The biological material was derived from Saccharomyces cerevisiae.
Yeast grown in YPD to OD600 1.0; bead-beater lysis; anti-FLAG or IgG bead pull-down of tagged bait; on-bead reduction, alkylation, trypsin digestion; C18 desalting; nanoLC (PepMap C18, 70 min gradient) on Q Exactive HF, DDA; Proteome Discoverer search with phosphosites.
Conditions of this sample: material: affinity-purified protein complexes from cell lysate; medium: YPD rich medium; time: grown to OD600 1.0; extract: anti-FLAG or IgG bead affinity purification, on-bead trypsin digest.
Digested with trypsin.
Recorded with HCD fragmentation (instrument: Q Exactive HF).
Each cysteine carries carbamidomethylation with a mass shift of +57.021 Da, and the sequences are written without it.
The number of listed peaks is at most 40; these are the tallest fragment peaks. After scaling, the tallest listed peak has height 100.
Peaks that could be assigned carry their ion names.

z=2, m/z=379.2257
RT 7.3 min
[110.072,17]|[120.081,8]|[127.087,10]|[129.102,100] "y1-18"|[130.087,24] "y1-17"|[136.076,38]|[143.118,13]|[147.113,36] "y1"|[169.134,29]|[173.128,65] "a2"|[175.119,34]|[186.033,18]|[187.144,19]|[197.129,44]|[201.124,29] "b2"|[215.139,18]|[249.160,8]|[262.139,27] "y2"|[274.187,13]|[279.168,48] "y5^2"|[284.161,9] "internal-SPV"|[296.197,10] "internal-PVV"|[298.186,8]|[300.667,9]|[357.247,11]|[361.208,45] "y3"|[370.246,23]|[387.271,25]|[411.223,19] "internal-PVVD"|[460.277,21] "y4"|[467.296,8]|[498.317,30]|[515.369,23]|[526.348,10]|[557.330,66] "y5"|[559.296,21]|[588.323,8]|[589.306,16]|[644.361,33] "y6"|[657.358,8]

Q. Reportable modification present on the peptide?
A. No modification to report.

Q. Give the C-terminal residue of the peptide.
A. K (lysine).

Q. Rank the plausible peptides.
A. ISPVVDK
Match confidence: very high, 99%

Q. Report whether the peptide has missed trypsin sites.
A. None were missed.